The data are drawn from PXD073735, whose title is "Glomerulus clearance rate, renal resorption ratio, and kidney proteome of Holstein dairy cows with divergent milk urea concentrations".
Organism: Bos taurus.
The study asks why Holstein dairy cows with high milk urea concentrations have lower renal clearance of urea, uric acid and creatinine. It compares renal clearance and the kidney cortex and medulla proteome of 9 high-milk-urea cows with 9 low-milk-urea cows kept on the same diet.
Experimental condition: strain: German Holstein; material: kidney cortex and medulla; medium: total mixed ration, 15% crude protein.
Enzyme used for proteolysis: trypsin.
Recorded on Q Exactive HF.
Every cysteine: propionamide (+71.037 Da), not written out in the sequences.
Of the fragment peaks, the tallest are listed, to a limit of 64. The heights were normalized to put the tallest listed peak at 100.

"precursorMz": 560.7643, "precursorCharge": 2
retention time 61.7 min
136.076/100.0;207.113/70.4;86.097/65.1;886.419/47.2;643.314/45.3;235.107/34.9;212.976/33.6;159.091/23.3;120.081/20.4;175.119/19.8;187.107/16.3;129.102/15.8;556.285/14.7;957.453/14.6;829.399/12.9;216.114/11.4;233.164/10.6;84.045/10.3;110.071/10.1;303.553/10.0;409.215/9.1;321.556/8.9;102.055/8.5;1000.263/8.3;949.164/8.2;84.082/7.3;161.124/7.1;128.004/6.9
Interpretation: YAGWSFSFR
ID confidence: confident
Lower-ranked matches: none found
Molecular formula: C55H69N13O13
Theoretical neutral mass: 1119.5138 Da
Explained intensity: 63%
Backbone bonds with an ion: 7 of 8
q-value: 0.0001
From protein: Amine oxidase (AOC1, Q3MHQ1)
Residues: 322-330
Precursor neutral mass: 1119.514 Da
Residues whose order the peaks leave open: S7-F8
Fragment matches:
  120.081 imm(F)
  136.076 imm(Y)
  159.091 imm(W)
  175.119 y1
  207.113 a2
  235.107 b2
  409.215 y3
  556.285 y4
  643.314 y5
  829.399 y6
  886.419 y7
  957.453 y8